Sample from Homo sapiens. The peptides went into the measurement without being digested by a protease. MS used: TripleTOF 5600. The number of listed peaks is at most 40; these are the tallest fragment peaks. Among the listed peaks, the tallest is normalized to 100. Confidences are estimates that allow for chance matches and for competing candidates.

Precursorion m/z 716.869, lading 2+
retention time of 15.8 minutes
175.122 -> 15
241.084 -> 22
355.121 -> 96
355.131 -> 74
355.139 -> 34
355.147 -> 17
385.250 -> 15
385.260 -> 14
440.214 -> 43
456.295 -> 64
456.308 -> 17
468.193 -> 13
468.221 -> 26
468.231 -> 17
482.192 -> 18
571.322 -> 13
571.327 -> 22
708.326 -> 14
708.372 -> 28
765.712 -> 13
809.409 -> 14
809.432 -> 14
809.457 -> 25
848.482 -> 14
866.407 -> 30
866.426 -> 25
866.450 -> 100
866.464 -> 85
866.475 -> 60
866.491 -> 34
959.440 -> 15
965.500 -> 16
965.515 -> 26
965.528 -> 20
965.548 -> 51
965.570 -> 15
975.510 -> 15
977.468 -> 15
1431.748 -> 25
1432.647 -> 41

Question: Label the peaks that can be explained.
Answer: 175.122 y1 | 385.260 y3 | 456.295 y4 | 571.322 y5 | 708.372 y6 | 809.432 y7 | 866.450 y8 | 965.515 y9 | 241.084 b2 | 355.121 b3 | 468.221 b4 | 977.468 b9 | 708.326 b7-17 | 959.440 b9-18 | 440.214 a4

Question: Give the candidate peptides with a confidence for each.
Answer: [Gln->pyro-Glu]-QENLVGTHDAPIR, probability 0.99

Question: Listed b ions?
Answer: b2, b3, b4 and b9.

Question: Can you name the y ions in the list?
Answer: y1, y3, y4, y5, y6, y7, y8 and y9.